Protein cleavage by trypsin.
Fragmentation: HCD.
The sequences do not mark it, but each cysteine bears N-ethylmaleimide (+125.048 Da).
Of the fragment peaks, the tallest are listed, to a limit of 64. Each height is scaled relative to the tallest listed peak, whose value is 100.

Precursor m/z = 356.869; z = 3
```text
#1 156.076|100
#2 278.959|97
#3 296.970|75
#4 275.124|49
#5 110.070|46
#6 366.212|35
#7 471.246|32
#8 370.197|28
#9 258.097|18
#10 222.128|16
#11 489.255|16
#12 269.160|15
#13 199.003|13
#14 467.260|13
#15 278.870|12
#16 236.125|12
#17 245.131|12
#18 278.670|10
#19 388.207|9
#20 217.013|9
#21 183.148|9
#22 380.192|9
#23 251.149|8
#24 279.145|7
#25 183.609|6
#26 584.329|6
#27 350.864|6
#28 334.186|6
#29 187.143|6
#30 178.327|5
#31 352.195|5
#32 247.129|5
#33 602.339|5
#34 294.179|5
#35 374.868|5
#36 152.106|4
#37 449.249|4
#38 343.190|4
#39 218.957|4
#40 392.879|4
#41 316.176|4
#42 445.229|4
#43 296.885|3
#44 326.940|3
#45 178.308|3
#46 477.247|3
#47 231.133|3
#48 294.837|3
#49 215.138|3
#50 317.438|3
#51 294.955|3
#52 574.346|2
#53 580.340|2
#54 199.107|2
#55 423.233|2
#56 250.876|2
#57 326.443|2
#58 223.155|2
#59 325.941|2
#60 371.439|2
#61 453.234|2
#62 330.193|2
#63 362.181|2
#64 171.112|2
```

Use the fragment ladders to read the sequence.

The neutral mass of the precursor (m/z 356.869, 3+) is 1067.585 Da.

We read the y series from the C-terminus, starting from water plus a proton (19.018):
y1 156.076: +137.058 = H
y2 269.160: +113.084 = L/I
y3 366.212: +97.052 = P
y4 467.260: +101.048 = T
y5 580.340: +113.080 = L/I
From the final y ion to the whole peptide (MH+): 488.25 = a gap (residues unknown)

b ions read from the N-terminal end; the starting point is a proton (1.007):
b2 275.124: +274.117 = a mass that would fit H + H
b3 388.207: +113.083 = L/I
b4 489.255: +101.048 = T
b5 602.339: +113.084 = L/I

Combined: <274.117>LTLTPLH. These steps give only the mass of each gap. I and L are not distinguished.

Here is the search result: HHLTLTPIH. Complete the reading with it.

Gap 274.117 -> HH (274.118)
The peptide's calculated mass is 1067.588 Da.

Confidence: 0.99
Explained peaks: y1 156.076, b2 275.124, immonium H 110.070, y3 366.212, b4-H2O 471.246, b3-H2O 370.197, b4 489.255, y2 269.160, y4 467.260, b4-H2O 2+ 236.125, b4 2+ 245.131, b3 388.207, y2-H2O 251.149, y3 2+ 183.609, b5-H2O 584.329, p-H2O 3+ 350.864, internal LT-CO 187.143, b6 2+ 352.195, a2 247.129, b5 602.339, y4-H2O 449.249, b6-H2O 2+ 343.190, internal LT 215.138, a5 574.346, y5 580.340, internal TP 199.107, internal TP-CO 171.112